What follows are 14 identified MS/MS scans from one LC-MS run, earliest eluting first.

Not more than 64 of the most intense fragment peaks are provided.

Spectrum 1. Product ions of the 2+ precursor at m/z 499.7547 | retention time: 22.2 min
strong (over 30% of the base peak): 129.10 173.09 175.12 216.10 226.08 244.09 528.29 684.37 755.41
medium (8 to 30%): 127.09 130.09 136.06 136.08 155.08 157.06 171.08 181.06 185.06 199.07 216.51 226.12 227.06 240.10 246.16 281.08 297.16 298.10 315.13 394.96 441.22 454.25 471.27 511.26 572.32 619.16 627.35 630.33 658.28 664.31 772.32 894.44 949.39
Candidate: NEAGVGPQAR
Match confidence: 99%
Intensity explained: 54%
Bond coverage: 7 of 9
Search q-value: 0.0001
Fragment ions: 175.12 y1, 246.16 y2, 471.27 y4, 528.29 y5, 627.35 y6, 684.37 y7, 755.41 y8, 244.09 b2, 315.13 b3, 454.25 y4-NH3, 511.26 y5-NH3, 226.08 b2-H2O, 227.06 b2-NH3, 298.10 b3-NH3, 216.10 a2, 127.09 internal-GP-CO, 155.08 internal-GP, 226.12 internal-PQ

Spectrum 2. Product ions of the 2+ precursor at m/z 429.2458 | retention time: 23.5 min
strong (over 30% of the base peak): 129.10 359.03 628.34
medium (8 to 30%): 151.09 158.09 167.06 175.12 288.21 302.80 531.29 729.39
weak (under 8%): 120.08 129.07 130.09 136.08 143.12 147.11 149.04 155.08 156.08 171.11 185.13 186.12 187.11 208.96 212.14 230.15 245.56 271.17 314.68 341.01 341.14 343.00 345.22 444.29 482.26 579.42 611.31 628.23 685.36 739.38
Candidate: KTPGGELR
Match confidence: 99%
Intensity explained: 43%
Bond coverage: 5 of 7
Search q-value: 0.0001
Fragment ions: 175.12 y1, 288.21 y2, 531.29 y5, 628.34 y6, 314.68 y6(2+), 729.39 y7, 230.15 b2, 158.09 y1-NH3, 271.17 y2-NH3, 611.31 y6-NH3, 212.14 b2-H2O, 155.08 internal-PG, 341.14 internal-PGGE

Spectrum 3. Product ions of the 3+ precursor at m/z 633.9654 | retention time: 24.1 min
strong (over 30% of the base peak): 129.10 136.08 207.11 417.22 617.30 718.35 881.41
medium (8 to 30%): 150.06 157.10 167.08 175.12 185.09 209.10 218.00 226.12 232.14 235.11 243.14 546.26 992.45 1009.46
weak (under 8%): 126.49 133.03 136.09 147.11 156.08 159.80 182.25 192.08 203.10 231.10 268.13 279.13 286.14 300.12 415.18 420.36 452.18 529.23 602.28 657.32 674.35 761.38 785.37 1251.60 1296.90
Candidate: YAPSTENKQYTAEGQGR
Match confidence: 99%
Intensity explained: 70%
Bond coverage: 10 of 16
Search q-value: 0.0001
Fragment ions: 175.12 y1, 232.14 y2, 417.22 y4, 546.26 y5, 617.30 y6, 718.35 y7, 881.41 y8, 1009.46 y9, 1251.60 y11, 235.11 b2, 207.11 a2, 157.10 internal-PS-CO, 167.08 internal-PS-H2O, 185.09 internal-PS, 203.10 internal-TE-CO, 231.10 internal-TE, 243.14 internal-NK, 415.18 internal-PSTE, 529.23 internal-PSTEN, 657.32 internal-PSTENK, 136.08 imm. Y

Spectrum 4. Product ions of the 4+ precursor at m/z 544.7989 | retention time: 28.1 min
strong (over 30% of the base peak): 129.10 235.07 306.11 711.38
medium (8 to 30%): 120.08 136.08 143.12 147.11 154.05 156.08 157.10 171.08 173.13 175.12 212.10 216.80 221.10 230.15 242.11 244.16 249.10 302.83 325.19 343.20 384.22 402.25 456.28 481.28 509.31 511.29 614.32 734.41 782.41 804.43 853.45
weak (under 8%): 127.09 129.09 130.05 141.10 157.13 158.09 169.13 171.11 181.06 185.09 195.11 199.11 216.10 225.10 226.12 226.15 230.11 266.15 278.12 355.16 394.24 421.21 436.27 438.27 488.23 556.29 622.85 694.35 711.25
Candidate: KAPSPPPEQPPTSKPQPPAPK
Match confidence: 90%
Intensity explained: 26%
Bond coverage: 9 of 20
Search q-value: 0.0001
Fragment ions: 147.11 y1, 244.16 y2, 509.31 y5, 734.41 y7, 622.85 y12(2+), 384.22 b4, 481.28 b5, 804.43 b8, 614.32 b12(2+), 129.10 y1-H2O, 226.15 y2-H2O

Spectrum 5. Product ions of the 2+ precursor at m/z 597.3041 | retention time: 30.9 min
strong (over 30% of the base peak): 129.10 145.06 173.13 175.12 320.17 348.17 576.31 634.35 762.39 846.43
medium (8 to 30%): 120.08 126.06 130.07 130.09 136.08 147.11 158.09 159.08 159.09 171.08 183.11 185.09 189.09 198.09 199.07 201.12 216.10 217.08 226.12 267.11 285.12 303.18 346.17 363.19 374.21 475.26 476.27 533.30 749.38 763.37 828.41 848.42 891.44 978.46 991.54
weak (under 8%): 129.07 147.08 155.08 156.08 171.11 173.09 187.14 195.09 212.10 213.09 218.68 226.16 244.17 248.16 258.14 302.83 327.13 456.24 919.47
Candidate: SGASKWTTAQR isolated at M+1
Match confidence: 90%
Intensity explained: 28%
Bond coverage: 8 of 10
Fragment ions: 175.12 y1, 303.18 y2, 374.21 y3, 475.26 y4, 576.31 y5, 762.39 y6, 145.06 b2, 216.10 b3, 158.09 y1-NH3, 198.09 b3-H2O, 285.12 b4-H2O, 159.09 imm. W

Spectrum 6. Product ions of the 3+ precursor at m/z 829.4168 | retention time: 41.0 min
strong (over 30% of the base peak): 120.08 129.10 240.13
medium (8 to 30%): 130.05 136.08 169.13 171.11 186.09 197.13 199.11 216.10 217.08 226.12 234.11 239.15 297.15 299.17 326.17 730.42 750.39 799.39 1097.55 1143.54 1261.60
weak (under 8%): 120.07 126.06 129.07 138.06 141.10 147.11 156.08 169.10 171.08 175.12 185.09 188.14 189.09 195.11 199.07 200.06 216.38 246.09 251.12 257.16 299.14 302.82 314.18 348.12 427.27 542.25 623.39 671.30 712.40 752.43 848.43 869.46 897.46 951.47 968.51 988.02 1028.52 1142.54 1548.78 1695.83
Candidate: LGQKPVESEEKPARPAQEFMNT
Match confidence: 99%
Intensity explained: 34%
Bond coverage: 11 of 21
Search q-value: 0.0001
Fragment ions: 120.07 y1, 234.11 y2, 1261.60 y11, 171.11 b2, 299.17 b3, 427.27 b4, 623.39 b6, 752.43 b7, 968.51 b9, 1097.55 b10, 988.02 b18(2+), 216.10 y2-H2O, 217.08 y2-NH3, 348.12 y3-NH3, 951.47 b9-NH3, 297.15 internal-PAQ, 314.18 internal-GQK, 326.17 internal-PVE, 542.25 internal-PVESE, 120.08 imm. F

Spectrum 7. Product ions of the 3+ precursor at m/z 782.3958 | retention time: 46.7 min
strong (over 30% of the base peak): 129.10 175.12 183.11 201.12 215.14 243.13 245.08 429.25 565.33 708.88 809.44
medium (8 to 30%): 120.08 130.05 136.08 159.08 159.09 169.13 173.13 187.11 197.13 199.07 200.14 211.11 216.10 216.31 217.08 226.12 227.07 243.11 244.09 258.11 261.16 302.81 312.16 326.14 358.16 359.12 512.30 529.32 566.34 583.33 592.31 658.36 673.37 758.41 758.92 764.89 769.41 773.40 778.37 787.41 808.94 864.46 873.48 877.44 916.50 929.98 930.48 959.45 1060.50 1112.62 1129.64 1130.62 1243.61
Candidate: IEDENQTVASEPVFSVAPTRR
Match confidence: 99%
Intensity explained: 37%
Bond coverage: 10 of 20
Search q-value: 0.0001
Fragment ions: 175.12 y1, 529.32 y4, 1129.64 y10, 565.33 y10(2+), 673.37 y12(2+), 708.88 y13(2+), 758.41 y14(2+), 808.94 y15(2+), 929.98 y17(2+), 243.13 b2, 358.16 b3, 512.30 y4-NH3, 583.33 y5-NH3, 916.50 y8-NH3, 1112.62 y10-NH3, 864.46 y16-NH3(2+), 215.14 a2, 359.12 internal-DEN, 120.08 imm. F, 758.92 y14(2+) M+1, 809.44 y15(2+) M+1, 930.48 y17(2+) M+1

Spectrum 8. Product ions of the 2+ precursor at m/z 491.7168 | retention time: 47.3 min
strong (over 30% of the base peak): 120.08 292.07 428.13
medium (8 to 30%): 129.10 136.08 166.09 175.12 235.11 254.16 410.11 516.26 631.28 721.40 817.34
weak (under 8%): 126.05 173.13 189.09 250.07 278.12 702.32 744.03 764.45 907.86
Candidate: PRFDDADF
Match confidence: 99%
Intensity explained: 43%
Bond coverage: 5 of 7
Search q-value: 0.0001
Fragment ions: 166.09 y1, 254.16 b2, 516.26 b4, 631.28 b5, 702.32 b6, 817.34 b7, 120.08 imm. F

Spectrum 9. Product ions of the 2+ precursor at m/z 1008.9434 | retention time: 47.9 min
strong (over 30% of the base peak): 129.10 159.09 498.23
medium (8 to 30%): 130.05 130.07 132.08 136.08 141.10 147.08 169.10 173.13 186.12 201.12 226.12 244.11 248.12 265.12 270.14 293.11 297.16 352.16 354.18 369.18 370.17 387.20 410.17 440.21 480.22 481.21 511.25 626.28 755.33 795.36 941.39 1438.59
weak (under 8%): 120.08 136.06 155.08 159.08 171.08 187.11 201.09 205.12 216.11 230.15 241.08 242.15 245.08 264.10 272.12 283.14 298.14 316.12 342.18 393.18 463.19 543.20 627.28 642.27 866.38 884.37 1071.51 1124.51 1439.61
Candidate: SGGPAQPAEAAADEEGWSTVS
Match confidence: 90%
Intensity explained: 42%
Bond coverage: 4 of 20
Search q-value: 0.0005
Fragment ions: 205.12 y2, 370.17 b5, 498.23 b6, 795.36 b9, 187.11 y2-H2O, 352.16 b5-H2O, 480.22 b6-H2O, 481.21 b6-NH3, 342.18 a5, 226.12 internal-GPA, 272.12 internal-AEA, 283.14 internal-GGPA, 297.16 internal-PAQ, 316.12 internal-ADE, 354.18 internal-GPAQ, 369.18 internal-PAEA, 440.21 internal-PAEAA, 511.25 internal-PAEAAA, 159.09 imm. W

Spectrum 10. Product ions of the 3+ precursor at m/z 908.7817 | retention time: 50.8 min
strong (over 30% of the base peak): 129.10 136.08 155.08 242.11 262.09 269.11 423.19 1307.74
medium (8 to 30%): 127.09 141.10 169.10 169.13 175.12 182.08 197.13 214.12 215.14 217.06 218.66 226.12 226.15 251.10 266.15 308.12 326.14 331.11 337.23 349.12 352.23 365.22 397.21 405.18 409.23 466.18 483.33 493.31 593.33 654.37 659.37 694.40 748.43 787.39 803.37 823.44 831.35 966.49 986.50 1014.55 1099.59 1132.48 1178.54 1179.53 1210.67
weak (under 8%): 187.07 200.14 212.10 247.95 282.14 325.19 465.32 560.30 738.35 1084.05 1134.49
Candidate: DAYKDTHSVDVDNHIVKPAPVPGSY
Match confidence: 90%
Intensity explained: 37%
Bond coverage: 9 of 24
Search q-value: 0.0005
Fragment ions: 182.08 y1, 269.11 y2, 326.14 y3, 423.19 y4, 787.39 y8, 1014.55 y10, 187.07 b2, 831.35 b7, 1132.48 b10, 251.10 y2-H2O, 308.12 y3-H2O, 405.18 y4-H2O, 803.37 a7, 242.11 internal-PGS, 266.15 internal-PAP, 365.22 internal-PAPV, 136.08 imm. Y

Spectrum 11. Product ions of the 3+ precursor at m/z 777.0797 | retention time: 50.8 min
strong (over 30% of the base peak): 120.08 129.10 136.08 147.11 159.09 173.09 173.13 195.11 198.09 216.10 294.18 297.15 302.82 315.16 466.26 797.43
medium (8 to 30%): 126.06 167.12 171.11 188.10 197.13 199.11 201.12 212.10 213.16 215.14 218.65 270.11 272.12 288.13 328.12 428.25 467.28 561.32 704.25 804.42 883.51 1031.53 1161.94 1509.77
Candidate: NTVITPPPPPFHPHPPHPPVPG
Match confidence: 90%
Intensity explained: 42%
Bond coverage: 8 of 21
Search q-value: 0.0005
Fragment ions: 173.09 y2, 466.26 y5, 797.43 y8, 1031.53 y10, 1509.77 y14, 216.10 b2, 315.16 b3, 428.25 b4, 198.09 b2-H2O, 297.15 b3-H2O, 188.10 a2, 294.18 internal-PPV, 120.08 imm. F

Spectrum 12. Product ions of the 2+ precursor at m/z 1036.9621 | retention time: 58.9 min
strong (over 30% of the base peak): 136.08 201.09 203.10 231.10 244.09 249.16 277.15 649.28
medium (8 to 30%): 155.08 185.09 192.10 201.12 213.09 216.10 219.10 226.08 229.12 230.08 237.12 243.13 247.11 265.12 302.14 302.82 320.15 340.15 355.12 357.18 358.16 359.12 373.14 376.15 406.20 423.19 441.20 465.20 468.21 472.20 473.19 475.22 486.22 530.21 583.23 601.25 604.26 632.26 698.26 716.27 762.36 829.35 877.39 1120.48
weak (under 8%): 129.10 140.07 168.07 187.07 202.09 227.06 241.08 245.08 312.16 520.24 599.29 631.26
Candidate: YIENEIDAGDLEDIYTEA
Match confidence: 99%
Intensity explained: 51%
Bond coverage: 9 of 17
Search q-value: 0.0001
Fragment ions: 219.10 y2, 320.15 y3, 277.15 b2, 406.20 b3, 520.24 b4, 649.28 b5, 762.36 b6, 877.39 b7, 1120.48 b10, 201.09 y2-H2O, 302.14 y3-H2O, 465.20 y4-H2O, 632.26 b5-NH3, 249.16 a2, 244.09 internal-DAG, 340.15 internal-EID-H2O, 355.12 internal-ENE-H2O, 357.18 internal-IEN, 358.16 internal-EID, 359.12 internal-DAGD, 373.14 internal-ENE, 472.20 internal-NEID, 486.22 internal-IENE, 136.08 imm. Y

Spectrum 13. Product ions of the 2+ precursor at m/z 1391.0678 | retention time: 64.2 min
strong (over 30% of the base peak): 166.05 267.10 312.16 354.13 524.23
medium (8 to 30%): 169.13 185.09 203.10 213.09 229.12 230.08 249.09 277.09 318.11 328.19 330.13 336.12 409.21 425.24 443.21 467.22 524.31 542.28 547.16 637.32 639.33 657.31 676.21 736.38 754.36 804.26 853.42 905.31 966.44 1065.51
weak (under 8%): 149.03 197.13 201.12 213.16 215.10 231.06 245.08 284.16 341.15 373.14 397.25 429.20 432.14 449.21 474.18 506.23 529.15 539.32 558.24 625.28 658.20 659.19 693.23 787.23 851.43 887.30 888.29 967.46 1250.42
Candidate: NDSDDEQTEDTPDPVDIVDDVLSTM(ox)
Match confidence: 90%
Intensity explained: 78%
Bond coverage: 11 of 24
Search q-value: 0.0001
Protein match: Uncharacterized protein (CNMCM8927_007681, A0AAN5YNG4)
Fragment ions: 166.05 y1, 267.10 y2, 354.13 y3, 467.22 y4, 230.08 b2, 432.14 b4, 547.16 b5, 676.21 b6, 804.26 b7, 905.31 b8, 1250.42 b11, 203.10 y2-CH4SO, 249.09 y2-H2O, 336.12 y3-H2O, 449.21 y4-H2O, 529.15 b5-H2O, 658.20 b6-H2O, 787.23 b7-NH3, 887.30 b8-H2O, 888.29 b8-NH3, 169.13 internal-PV-CO, 185.09 internal-PD-CO, 197.13 internal-PV, 201.12 internal-LS, 213.09 internal-PD, 213.16 internal-IV, 215.10 internal-VD, 229.12 internal-DI, 231.06 internal-DD, 245.08 internal-DE, 312.16 internal-DPV, 328.19 internal-VDI, 330.13 internal-VDD, 373.14 internal-DEQ, 409.21 internal-PDPV, 425.24 internal-PVDI, 429.20 internal-VDDV, 443.21 internal-DIVD, 474.18 internal-DEQT, 524.23 internal-PDPVD, 524.31 internal-PVDIV, 637.32 internal-PDPVDI, 639.33 internal-PVDIVD

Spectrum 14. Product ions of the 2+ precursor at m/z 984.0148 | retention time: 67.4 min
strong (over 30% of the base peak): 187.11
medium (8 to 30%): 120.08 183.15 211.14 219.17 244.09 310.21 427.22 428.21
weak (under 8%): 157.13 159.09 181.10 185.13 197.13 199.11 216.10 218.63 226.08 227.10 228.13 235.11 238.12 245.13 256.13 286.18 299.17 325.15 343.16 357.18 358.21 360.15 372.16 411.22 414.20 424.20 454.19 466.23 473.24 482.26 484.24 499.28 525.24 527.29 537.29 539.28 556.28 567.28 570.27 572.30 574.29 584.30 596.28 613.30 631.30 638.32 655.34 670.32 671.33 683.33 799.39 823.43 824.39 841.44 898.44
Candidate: ALNEVGAWGPTIDFPIVPA
Match confidence: 99%
Intensity explained: 76%
Bond coverage: 9 of 18
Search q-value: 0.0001
Fragment ions: 187.11 y2, 286.18 y3, 185.13 b2, 299.17 b3, 428.21 b4, 527.29 b5, 584.30 b6, 655.34 b7, 898.44 b9, 567.28 b6-NH3, 638.32 b7-NH3, 824.39 b8-NH3, 157.13 a2, 181.10 internal-PT-H2O, 183.15 internal-PI-CO, 197.13 internal-VP, 199.11 internal-PT, 211.14 internal-PI, 216.10 internal-NE-CO, 226.08 internal-NE-H2O, 228.13 internal-LN, 238.12 internal-GPT-H2O, 244.09 internal-NE, 245.13 internal-FP, 256.13 internal-GPT, 310.21 internal-PIV, 325.15 internal-NEV-H2O, 343.16 internal-NEV, 357.18 internal-LNE, 358.21 internal-FPI, 360.15 internal-DFP, 372.16 internal-GAWG, 427.22 internal-PTID, 473.24 internal-IDFP, 574.29 internal-PTIDF, 120.08 imm. F, 159.09 imm. W

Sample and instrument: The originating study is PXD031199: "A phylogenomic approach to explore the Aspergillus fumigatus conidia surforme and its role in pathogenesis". Trypsin shaving of the conidial surface of four Aspergillus species (A. fumigatus, A. fischeri, A. oerlinghausenensis, A. lentulus) in resting and swollen (4 h germinated) conidia. The aim is to find surface proteins unique to A. fumigatus. Three biological replicates per species. Experimental condition: material: conidial surface peptides (trypsin shaving); medium: potato dextrose agar. The peptides result from digestion with trypsin. Mass spectrometer used: Q Exactive HF.